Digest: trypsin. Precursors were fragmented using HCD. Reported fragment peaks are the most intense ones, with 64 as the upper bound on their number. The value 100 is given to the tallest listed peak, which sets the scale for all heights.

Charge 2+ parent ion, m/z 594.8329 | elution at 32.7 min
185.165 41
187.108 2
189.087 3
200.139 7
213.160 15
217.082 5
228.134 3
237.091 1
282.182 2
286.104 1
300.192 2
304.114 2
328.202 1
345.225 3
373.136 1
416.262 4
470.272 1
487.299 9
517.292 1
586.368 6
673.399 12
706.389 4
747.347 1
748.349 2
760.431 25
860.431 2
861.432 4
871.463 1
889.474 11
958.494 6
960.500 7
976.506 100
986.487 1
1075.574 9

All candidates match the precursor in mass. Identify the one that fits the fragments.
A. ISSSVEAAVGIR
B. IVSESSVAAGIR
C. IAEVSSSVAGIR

B
Matched ions (b and y): 3 for A, 11 for B and 3 for C.

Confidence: almost certain, 99%
Peak identities: a2 at 185.165 | int. VS at 187.108 | int. SE-CO at 189.087 | b2 at 213.160 | int. SE at 217.082 | b3-H2O at 282.182 | int. SES-H2O at 286.104 | b3 at 300.192 | int. SES at 304.114 | y3-NH3 at 328.202 | y3 at 345.225 | y4 at 416.262 | y5-NH3 at 470.272 | y5 at 487.299 | y6 at 586.368 | y7 at 673.399 | y8 at 760.431 | y9-H2O at 871.463 | y9 at 889.474 | y10-H2O at 958.494 | y10 at 976.506 | y11 at 1075.574